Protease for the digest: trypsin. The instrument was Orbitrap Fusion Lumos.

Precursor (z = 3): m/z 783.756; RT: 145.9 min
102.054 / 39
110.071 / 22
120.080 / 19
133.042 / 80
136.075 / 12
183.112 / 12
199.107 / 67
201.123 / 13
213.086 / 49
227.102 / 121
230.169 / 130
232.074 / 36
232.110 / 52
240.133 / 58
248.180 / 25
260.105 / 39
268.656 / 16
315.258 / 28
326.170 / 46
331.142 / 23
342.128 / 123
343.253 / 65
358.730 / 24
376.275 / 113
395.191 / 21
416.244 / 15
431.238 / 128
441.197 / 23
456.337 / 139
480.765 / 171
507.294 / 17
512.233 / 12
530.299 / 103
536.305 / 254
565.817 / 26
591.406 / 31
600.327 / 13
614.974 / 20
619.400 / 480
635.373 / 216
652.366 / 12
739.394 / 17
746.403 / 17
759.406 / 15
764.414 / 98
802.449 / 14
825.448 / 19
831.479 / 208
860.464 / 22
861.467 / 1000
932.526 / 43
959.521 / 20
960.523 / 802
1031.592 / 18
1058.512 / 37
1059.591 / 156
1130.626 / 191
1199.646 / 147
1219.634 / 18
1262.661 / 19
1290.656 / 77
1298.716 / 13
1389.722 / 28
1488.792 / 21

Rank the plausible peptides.
[TMT6plex]-ILYPDEVAC[Carbamidomethyl]VVPEVC[Carbamidomethyl]K[TMT6plex] (almost certain, 99%)

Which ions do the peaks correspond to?
ion	m/z
y(1)+ +K[TMT6plex]	376.275
y(2)+ +C[Carbamidomethyl]	536.305
y(2)++	268.656
y(3)+ +V	635.373
y(4)+ +E	764.414
y(5)+ +P	861.467
y(5)++	431.238
y(8)+ +C[Carbamidomethyl]VV	1219.634
b(1)+ +[TMT6plex]-I	343.253
b(2)+ +L	456.337
b(3)+ +Y	619.400
b(5)+ +PD	831.479
b(6)+ +E	960.523
b(7)+ +V	1059.591
b(8)+ +A	1130.626
b(9)+ +C[Carbamidomethyl]	1290.656
b(10)+ +V	1389.722
b(11)+ +V	1488.792
y(4)-H2O+	746.403
a(1)+	315.258
a(3)+	591.406
a(6)+	932.526
a(7)+	1031.592
a(9)+	1262.661
PE-CO internal	199.107
PD internal	213.086
PE internal	227.102
AC[Carbamidomethyl] internal	232.074
C[Carbamidomethyl]V-CO internal	232.110
C[Carbamidomethyl]V internal	260.105
VPE internal	326.170
VAC[Carbamidomethyl] internal	331.142
PDE internal	342.128
PDEV internal	441.197
PDEVA internal	512.233
imm. E	102.054
imm. C(cam)	133.042
imm. Y	136.075
cleaved tag	230.169

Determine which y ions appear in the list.
y1, y2, y3, y4, y5 and y8.

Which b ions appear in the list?
b1, b2, b3, b5, b6, b7, b8, b9, b10 and b11.